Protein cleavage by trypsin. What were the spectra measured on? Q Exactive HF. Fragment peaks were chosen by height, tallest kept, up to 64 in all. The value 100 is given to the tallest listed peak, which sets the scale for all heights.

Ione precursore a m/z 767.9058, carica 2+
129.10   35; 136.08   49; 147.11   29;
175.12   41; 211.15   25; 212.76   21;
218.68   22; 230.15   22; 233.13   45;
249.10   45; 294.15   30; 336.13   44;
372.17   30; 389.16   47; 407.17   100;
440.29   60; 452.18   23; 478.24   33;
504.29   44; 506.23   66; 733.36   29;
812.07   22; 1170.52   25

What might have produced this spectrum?
[-17.0265]-QHSAVVQAVQPLM[+15.9949]K
Probability correct: 99%

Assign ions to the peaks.
y1-H2O+ at 129.10 | y1+ at 147.11 | int(PL) at 211.15 | y2-CH4SO+ at 230.15 | b2+ at 249.10 | y2+ at 294.15 | b3+ at 336.13 | b4-H2O+ at 389.16 | b4+ at 407.17 | y4-CH4SO+ at 440.29 | a5+ at 478.24 | y4+ at 504.29 | b5+ at 506.23 | b7+ at 733.36

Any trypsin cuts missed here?
The peptide contains none.

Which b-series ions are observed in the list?
b2, b3, b4, b5 and b7.